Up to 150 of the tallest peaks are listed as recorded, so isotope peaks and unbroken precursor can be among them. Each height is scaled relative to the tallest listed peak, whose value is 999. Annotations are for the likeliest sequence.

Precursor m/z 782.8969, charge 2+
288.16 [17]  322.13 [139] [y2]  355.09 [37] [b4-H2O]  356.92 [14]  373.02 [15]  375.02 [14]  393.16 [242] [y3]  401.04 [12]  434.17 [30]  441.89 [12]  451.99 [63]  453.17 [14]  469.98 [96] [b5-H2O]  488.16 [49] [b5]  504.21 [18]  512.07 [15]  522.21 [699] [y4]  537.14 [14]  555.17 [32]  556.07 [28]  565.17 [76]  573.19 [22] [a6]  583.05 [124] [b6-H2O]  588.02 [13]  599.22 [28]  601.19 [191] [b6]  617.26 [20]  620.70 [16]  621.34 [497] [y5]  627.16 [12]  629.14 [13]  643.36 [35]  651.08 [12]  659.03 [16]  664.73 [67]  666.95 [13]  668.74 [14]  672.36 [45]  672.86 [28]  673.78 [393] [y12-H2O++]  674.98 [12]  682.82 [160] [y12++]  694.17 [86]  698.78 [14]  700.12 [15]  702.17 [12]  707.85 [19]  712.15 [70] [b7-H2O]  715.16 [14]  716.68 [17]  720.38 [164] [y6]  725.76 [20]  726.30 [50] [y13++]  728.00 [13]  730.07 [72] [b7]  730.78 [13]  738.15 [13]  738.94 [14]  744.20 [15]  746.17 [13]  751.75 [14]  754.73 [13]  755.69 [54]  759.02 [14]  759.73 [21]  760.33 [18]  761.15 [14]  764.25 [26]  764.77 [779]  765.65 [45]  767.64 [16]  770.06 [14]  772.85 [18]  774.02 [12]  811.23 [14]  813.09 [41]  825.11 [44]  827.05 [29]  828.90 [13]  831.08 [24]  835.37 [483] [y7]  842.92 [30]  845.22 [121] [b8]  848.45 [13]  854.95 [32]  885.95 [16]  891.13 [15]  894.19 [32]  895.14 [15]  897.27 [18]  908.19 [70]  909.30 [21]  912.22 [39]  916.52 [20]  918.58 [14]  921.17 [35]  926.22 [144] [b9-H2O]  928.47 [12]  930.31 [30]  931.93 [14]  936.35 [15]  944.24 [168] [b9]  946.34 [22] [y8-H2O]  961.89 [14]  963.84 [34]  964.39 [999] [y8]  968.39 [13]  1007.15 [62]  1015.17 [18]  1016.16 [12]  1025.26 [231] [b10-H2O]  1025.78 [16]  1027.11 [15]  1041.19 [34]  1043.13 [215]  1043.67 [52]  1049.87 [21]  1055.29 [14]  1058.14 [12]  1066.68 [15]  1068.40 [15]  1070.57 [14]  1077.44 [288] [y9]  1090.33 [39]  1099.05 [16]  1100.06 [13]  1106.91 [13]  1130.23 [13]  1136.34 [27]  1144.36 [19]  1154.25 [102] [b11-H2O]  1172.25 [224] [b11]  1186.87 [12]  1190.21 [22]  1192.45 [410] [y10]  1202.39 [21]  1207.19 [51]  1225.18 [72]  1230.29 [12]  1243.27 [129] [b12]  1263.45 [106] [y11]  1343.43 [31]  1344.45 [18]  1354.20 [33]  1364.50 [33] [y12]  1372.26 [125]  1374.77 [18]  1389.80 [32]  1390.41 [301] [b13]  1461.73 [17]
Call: LSTADIEDVVEAFR
Estimated probability: 0.99
PTMs: none | Elemental formula: C68H109N17O25 | Precursor error: +0.8 ppm | Explained intensity: 64% | Bonds covered: 13 of 13 | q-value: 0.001 | Taxon: Halobacterium salinarum

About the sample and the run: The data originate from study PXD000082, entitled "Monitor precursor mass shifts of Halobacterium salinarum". Species listed for the study: Halobacterium salinarum and Homo sapiens. Digestion enzyme: trypsin. Measured on LTQ Orbitrap (CID). The fragment scans are low resolution (about ±0.5 m/z).